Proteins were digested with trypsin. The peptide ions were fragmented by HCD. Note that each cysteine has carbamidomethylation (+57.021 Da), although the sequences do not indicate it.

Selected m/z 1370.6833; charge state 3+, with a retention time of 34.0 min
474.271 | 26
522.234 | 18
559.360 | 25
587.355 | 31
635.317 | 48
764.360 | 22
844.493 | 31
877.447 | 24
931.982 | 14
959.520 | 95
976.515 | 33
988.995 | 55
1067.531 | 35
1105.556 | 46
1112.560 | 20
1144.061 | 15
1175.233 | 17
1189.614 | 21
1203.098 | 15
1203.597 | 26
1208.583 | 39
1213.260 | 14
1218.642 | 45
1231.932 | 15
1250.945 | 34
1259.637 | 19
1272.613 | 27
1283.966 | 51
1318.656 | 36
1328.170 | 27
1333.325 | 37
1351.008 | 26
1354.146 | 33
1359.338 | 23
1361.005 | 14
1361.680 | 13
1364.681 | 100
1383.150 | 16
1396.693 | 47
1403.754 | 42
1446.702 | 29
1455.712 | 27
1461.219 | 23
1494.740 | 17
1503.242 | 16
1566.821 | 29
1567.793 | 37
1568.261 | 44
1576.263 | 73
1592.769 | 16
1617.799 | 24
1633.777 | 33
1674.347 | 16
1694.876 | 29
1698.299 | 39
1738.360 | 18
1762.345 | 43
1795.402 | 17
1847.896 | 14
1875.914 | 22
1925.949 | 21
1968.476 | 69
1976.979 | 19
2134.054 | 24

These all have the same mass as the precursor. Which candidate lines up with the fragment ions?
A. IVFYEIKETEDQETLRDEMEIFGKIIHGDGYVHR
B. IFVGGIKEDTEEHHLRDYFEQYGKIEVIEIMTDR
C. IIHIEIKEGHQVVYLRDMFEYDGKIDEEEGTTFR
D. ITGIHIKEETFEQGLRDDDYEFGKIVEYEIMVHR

B, peptide IFVGGIKEDTEEHHLRDYFEQYGKIEVIEIMTDR. Matching b and y ions: 2 for A, 40 for B, 1 for C and 3 for D.

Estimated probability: 0.99
Annotated peaks: 474.271 b5; 522.234 y4; 559.360 a6; 587.355 b6; 635.317 y5; 764.360 y6; 844.493 b8; 877.447 y7; 959.520 b9; 976.515 y8; 988.995 b17++; 1067.531 y17++; 1105.556 y9; 1144.061 b19++; 1189.614 b11; 1203.098 y19++; 1203.597 y19++ iso1; 1208.583 b20++; 1218.642 y10; 1250.945 y31+++; 1259.637 y20++; 1272.613 b21++; 1283.966 y32+++; 1318.656 b12; 1328.170 y21++; 1354.146 b22++; 1364.681 parent-H2O+++; 1396.693 y22++; 1403.754 y12; 1446.702 b24++; 1455.712 b13; 1461.219 y23++; 1494.740 b25-NH3++; 1503.242 b25++; 1566.821 y13; 1576.263 y25++; 1592.769 b14; 1633.777 y26++; 1694.876 y14; 1698.299 y27++; 1738.360 b29++; 1762.345 y28++; 1875.914 y31++; 1968.476 b33++; 1976.979 b17; 2134.054 y17